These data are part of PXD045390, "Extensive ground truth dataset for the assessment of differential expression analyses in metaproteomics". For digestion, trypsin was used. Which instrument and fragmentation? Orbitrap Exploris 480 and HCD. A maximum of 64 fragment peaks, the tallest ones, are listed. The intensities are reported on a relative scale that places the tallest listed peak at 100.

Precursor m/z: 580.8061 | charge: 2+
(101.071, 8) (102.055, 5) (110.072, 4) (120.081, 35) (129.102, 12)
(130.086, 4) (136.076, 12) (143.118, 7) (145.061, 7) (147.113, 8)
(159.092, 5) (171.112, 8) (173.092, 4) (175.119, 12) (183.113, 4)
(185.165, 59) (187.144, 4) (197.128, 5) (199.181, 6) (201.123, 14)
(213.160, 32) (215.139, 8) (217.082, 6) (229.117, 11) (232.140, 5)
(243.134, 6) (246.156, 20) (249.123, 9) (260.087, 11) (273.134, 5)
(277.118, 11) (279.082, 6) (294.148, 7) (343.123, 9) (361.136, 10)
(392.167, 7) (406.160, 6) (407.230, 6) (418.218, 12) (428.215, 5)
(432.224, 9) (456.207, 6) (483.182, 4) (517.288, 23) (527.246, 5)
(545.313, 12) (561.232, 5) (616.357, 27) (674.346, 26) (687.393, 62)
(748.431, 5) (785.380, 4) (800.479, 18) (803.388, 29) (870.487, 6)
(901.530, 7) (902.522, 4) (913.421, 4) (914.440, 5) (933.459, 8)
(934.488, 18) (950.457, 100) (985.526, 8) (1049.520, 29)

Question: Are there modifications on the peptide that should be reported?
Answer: No, none to report.

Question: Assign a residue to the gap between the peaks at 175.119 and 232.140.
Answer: With a residue mass of 57.021, glycine (G) matches the gap of 57.021.

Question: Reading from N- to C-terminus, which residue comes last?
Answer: It is arginine (R).

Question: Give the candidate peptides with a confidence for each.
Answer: SGDTLAVVWGR [99%]

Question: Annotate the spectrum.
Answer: {"y6": 687.393, "y5": 616.357, "y4": 517.288, "y7": 800.479, "y1": 175.119, "y3": 418.218, "b3": 260.087, "b4": 361.136, "b4-H2O": 343.123, "y8": 901.530, "b2": 145.061, "b5-H2O": 456.207, "y2": 232.140, "b6-H2O": 527.246, "imm(W)": 159.092}
Probable co-eluting peptide: IDGEDLLIM[Oxidation]K, charge 2, m/z 581.81; its peaks: y1 147.113, b2 229.117, y2 294.148, y3 407.230, y6 748.431, y8 934.488, y9 1049.520